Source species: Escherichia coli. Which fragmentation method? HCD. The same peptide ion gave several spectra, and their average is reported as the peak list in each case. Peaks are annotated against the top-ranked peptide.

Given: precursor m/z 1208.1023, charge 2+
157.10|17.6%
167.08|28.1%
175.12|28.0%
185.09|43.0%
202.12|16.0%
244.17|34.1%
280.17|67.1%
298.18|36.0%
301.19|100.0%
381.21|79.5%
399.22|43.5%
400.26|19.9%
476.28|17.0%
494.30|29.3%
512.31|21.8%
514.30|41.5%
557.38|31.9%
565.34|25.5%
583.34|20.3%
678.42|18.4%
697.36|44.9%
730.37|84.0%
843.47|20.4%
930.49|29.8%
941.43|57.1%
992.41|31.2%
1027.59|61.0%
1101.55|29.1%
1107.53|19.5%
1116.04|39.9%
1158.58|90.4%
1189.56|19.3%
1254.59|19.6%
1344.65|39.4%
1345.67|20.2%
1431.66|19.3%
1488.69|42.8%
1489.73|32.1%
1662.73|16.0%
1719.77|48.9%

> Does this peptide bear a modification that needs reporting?
Yes, modified as follows: propionamide on C9.

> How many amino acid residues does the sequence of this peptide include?
24 residues long.

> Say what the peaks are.
| m/z | ion |
|---|---|
| 244.17 | y2 +PK |
| 301.19 | y3 +G |
| 400.26 | y4 +V |
| 514.30 | y5 +N |
| 730.37 | y7 +SE |
| 843.47 | y8 +I |
| 930.49 | y9 +S |
| 1101.55 | y11 +GN |
| 1158.58 | y12 +G |
| 1344.65 | y13 +W |
| 1488.69 | y15 +GS |
| 1719.77 | y17 +GC(pam) |
| 1116.04 | y22++ |
| 583.34 | b6 |
| 1107.53 | y22-NH3++ |
| 565.34 | b6-H2O |
| 678.42 | b7-H2O |
| 157.10 | internal VG |
| 167.08 | internal PS-H2O |
| 185.09 | internal PS |
| 280.17 | internal PSL-H2O |
| 298.18 | internal PSL |
| 399.22 | internal PSLT |
| 512.31 | internal PSLTL |
| 1345.67 | y13 isotope |

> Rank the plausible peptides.
LAPSLTLGC(pam)GSWGGNSISENVGPK, 0.99

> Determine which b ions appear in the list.
b6.